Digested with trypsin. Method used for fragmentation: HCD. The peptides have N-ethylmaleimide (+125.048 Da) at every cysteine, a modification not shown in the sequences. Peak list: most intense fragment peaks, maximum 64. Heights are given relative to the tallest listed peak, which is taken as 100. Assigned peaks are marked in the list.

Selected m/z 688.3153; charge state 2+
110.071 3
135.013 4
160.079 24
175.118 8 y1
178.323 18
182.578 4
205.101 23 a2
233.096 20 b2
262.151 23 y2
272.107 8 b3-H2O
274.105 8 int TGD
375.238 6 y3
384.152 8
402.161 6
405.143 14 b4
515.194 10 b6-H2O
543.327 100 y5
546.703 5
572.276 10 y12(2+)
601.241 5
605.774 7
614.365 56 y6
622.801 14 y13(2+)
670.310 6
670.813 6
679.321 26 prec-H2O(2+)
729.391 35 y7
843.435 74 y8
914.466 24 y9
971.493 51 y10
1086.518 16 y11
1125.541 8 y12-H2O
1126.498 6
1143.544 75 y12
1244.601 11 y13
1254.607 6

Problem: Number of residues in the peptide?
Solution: A total of 14 residues.

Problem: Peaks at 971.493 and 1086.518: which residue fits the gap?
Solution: The gap comes to 115.025. The residue that fits is aspartate (D), residue mass 115.027.

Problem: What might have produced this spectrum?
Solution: MTGDGANDAPALSR
Reliability: near certain

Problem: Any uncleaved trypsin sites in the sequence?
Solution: Missed sites: 0.